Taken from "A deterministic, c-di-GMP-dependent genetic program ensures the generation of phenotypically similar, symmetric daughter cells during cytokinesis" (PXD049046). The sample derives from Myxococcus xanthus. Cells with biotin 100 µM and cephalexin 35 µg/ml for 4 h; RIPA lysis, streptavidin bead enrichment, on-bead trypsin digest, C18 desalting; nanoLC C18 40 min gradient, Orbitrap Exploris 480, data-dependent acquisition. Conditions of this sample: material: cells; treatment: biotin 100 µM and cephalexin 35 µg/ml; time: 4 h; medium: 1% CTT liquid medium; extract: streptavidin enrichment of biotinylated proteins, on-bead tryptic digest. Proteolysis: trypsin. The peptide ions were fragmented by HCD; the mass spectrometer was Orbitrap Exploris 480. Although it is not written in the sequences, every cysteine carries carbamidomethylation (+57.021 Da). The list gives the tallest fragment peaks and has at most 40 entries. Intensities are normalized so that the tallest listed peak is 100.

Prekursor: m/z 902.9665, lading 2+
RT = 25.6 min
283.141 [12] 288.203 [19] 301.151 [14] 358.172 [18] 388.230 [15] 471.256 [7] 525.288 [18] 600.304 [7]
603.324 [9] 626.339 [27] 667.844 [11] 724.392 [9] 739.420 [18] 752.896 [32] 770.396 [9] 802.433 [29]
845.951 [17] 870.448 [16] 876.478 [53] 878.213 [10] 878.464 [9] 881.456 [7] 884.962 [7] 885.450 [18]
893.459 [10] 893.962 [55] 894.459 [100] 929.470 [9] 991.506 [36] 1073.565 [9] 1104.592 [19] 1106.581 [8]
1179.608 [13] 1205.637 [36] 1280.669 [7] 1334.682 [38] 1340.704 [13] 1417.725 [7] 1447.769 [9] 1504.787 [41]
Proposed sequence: NSVGLETLDHLTHNVR
Chance of being right: 99%
Competing matches: none
Monoisotopic mass: 1803.9228 Da | Precursor error: -2.4 ppm | Explained intensity: 82% | Backbone bonds with an ion: 13 of 15
Fragment ions: 388.230 y3, 525.288 y4, 626.339 y5, 739.420 y6, 876.478 y7, 991.506 y8, 1104.592 y9, 1205.637 y10, 603.324 y10 2+, 1334.682 y11, 667.844 y11 2+, 1447.769 y12, 724.392 y12 2+, 1504.787 y13, 752.896 y13 2+, 802.433 y14 2+, 845.951 y15 2+, 301.151 b3, 358.172 b4, 471.256 b5, 600.304 b6, 929.470 b9, 1179.608 b11, 1417.725 b13, 283.141 b3-H2O, 893.962 precursor-H2O 2+, 894.459 precursor-NH3 2+